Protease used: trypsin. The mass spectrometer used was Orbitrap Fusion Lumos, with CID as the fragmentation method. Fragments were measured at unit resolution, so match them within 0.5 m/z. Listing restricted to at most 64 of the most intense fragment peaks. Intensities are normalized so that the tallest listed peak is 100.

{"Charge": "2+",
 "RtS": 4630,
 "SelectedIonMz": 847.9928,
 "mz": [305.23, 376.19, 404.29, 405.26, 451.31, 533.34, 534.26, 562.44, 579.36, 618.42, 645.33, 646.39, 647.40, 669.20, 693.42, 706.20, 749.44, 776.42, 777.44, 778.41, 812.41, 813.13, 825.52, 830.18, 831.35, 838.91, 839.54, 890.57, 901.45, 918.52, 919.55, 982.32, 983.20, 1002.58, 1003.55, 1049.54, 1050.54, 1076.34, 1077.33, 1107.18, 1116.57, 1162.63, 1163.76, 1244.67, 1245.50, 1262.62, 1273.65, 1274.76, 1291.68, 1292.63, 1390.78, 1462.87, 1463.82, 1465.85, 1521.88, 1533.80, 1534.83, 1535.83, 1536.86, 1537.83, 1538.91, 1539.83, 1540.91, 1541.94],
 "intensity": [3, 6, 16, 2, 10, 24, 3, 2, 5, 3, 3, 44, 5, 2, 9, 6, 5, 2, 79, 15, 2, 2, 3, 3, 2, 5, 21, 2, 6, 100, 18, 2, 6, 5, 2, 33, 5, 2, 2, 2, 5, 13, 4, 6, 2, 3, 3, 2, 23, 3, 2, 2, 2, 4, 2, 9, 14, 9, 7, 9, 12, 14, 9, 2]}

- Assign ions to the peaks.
  a_1 376.19, b_1 404.29, b_1 isotope 405.26, y_1 451.31, b_2 533.34, b_2 isotope 534.26, y_2 579.36, a_3 618.42, b_3 646.39, b_3 isotope 647.40, y_3 693.42, a_4 749.44, b_4 777.44, b_4 isotope 778.41, precursor-H2O++ 838.91, y_5-NH3 901.45, y_5 918.52, y_5 isotope 919.55, b_6 1002.58, b_6 isotope 1003.55, y_6 1049.54, y_6 isotope 1050.54, b_7 1116.57, y_7 1162.63, y_7 isotope 1163.76, b_8 1244.67, b_8 isotope 1245.50, y_8-H2O 1273.65, y_8 1291.68, y_8 isotope 1292.63

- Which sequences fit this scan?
  [TMTpro]-VEIMPQNQK[TMTpro] - 99%

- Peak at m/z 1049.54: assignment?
  m/z 1049.54 is due to y_6, that is, the last 6 residues (MPQNQK), charge 1+.

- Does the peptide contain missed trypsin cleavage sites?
  Zero.

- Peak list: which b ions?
  b1, b2, b3, b4, b6, b7 and b8.